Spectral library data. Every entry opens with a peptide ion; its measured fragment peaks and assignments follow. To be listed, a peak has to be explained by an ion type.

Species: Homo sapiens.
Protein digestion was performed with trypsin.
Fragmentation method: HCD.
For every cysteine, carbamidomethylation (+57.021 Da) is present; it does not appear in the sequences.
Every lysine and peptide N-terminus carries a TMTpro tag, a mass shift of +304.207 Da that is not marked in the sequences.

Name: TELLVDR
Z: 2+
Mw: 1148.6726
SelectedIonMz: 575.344
mz: [112.087,157.108,158.092,175.119,273.119,290.146,305.216,356.217,372.187,389.214,406.263,485.272,502.298,507.311,535.306,615.381,620.394,648.390,733.480,744.423,761.474,860.543,975.558]
intensity: [77,25,72,999,107,51,48,21,43,40,36,21,48,20,185,186,46,312,26,39,238,41,133]
assignment: ["R-17 immonium","y1-18","y1-17","y1","y2-17","y2","intact tag","internal ELL","y3-17","y3","b1","y4-17","y4","a2","b2","y5","a3","b3","a4","y6","b4","b5","b6"]
Chance of being right: 99%

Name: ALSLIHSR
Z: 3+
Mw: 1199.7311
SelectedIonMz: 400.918
mz: [110.071,112.087,158.092,173.128,175.119,191.103,200.109,201.123,225.098,251.150,256.651,262.151,305.215,348.258,376.253,381.200,382.183,399.210,461.341,489.336,512.293,548.372,558.359,576.368,625.374,661.457,671.443,689.451,712.408,825.488]
intensity: [999,75,94,91,536,47,290,45,174,154,128,365,314,128,737,90,140,960,40,588,553,90,356,908,175,119,91,210,196,69]
assignment: ["H immonium","R-17 immonium","y1-17","internal LS-28","y1","y3-18^2","y3^2","internal LS","internal HS","internal IH","y4^2","y2","intact tag","a1","b1","y3-18","y3-17","y3","a2","b2","y4","a3","b3-18","b3","y5","a4","b4-18","b4","y6","y7"]
Chance of being right: 99%